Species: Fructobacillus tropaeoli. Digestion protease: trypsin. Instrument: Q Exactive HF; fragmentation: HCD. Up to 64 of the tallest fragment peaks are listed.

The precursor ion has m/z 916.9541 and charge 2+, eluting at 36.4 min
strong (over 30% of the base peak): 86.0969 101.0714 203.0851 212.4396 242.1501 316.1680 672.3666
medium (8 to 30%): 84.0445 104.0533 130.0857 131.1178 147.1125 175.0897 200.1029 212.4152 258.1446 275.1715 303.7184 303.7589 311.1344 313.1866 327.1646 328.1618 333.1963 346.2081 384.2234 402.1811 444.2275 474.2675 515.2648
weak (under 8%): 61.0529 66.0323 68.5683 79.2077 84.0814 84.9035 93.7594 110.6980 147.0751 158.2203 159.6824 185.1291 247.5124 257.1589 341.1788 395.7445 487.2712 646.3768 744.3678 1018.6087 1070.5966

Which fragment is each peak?
- 147.1125: y1 +K
- 275.1715: y2 +Q
- 346.2081: y3 +A
- 474.2675: y4 +Q
- 672.3666: y6 +PT
- 203.0851: b2 +MA
- 316.1680: b3 +L
- 444.2275: b4 +Q
- 515.2648: b5 +A
- 744.3678: b7 +QT
- 130.0857: y1-NH3
- 257.1589: y2-H2O
- 258.1446: y2-NH3
- 175.0897: a2
- 487.2712: a5
- 185.1291: int AL
- 200.1029: int QA
- 242.1501: int LQ
- 313.1866: int ALQ
- 327.1646: int PTQ
- 328.1618: int QAQ
- 384.2234: int ALQA
- 84.0445: Q-NH3 immonium
- 84.0814: K-NH3 immonium
- 86.0969: L/I immonium
- 101.0714: Q immonium
- 104.0533: M immonium

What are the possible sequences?
1) MALQAQTTGQMPTQAQK (confidence 0.99)

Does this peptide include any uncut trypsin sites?
It has none.

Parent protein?
MMPL/SSD domain (R53137_KAKDMLNK_01120, A0ABM9MXN6), residues 473 to 489 (shared; other genes: 1).

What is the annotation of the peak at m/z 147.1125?
Assignment for m/z 147.1125: y1, i.e. the last residue (K), charge 1+.